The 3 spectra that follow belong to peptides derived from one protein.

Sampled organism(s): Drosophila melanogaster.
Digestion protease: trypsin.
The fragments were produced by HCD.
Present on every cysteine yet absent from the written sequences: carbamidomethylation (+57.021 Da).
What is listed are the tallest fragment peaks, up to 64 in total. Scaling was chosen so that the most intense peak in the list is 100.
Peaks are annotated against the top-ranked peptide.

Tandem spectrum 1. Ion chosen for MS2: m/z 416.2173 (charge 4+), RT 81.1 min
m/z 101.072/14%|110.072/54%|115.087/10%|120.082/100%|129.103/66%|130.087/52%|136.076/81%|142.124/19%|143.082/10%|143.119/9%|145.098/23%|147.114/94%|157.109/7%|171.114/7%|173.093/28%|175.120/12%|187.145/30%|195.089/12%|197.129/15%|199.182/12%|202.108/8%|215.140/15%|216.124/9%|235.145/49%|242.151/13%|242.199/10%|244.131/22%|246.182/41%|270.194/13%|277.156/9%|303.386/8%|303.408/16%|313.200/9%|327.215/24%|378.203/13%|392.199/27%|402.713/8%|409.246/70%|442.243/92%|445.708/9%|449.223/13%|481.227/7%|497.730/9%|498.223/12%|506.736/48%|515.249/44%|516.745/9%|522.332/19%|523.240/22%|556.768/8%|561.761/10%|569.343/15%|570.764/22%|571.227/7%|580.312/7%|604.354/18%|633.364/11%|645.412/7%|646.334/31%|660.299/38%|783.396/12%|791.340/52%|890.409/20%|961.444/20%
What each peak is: y1 +K = 147.11, y2 +V = 246.18, y3 +Y = 409.25, y4 +I = 522.33, b2 +RL = 270.19, b3 +G = 327.22, b4 +D = 442.24, b6 +FG = 646.33, b7 +H = 783.40, b7 2+ = 392.20, b8 2+ +N = 449.22, b9 2+ +D = 506.74, b10 2+ +Q = 570.76, y1-H2O = 129.10, y1-NH3 = 130.09, y5-NH3 = 633.36, b9-H2O 2+ = 497.73, b9-NH3 2+ = 498.22, b10-H2O 2+ = 561.76, a2 = 242.20, int LG-CO = 143.12, int LG = 171.11, int GH = 195.09, int QI = 242.15, int IY = 277.16, immonium Q = 101.07, immonium H = 110.07, immonium F = 120.08, immonium Y = 136.08
Best match: RLGDFGHNDQIYVK
Confidence in the match: high
Probable co-eluting peptide: ITAAVMHMGGMK/3 at m/z 416.21, with b2 = 215.14, y5 = 523.24, y6 = 660.30, y7 = 791.34, y8 = 890.41, y9 = 961.44

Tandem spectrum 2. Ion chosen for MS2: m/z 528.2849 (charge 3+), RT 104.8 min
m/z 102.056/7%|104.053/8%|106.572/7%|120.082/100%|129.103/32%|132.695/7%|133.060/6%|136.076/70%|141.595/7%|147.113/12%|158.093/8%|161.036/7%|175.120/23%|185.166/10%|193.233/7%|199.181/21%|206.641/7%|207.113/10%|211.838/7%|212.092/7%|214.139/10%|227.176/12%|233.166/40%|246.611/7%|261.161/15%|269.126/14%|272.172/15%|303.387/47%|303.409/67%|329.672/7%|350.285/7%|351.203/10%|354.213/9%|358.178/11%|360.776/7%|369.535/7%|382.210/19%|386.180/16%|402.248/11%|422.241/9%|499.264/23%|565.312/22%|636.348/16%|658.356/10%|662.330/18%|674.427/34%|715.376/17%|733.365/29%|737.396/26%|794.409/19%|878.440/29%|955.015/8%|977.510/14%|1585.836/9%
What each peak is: y1 +R = 175.12, y3 +NL = 402.25, y4 +Y = 565.31, y5 +A = 636.35, y6 +T = 737.40, b3 +RND = 386.18, b4 +I = 499.26, b5 +Y = 662.33, b6 +A = 733.37, y1-NH3 = 158.09, immonium Y = 136.08
Best match: RNDIYALTAYNLR
Confidence in the match: high

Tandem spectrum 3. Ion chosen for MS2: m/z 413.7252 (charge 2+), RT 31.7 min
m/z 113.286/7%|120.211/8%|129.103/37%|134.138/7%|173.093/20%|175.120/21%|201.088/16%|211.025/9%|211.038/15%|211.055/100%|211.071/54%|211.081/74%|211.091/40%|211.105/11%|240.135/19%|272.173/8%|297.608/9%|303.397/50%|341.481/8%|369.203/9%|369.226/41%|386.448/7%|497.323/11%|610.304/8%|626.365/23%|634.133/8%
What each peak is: y1 +R = 175.12, y2 +P = 272.17, y3 +P = 369.23, y4 +K = 497.32, y5 +E = 626.37, b2 +AE = 201.09, y6-H2O 2+ = 369.20, a2 = 173.09
Best match: AEEKPPR
Confidence in the match: high

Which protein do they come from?
Nitrilase and fragile histidine triad fusion protein NitFhit (NitFhit, O76464).

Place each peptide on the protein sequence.
RNDIYALTAYNLR (296-308), RLGDFGHNDQIYVK (416-429), AEEKPPR (434-440).

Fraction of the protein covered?
A total of 34 of 460 residues (7%).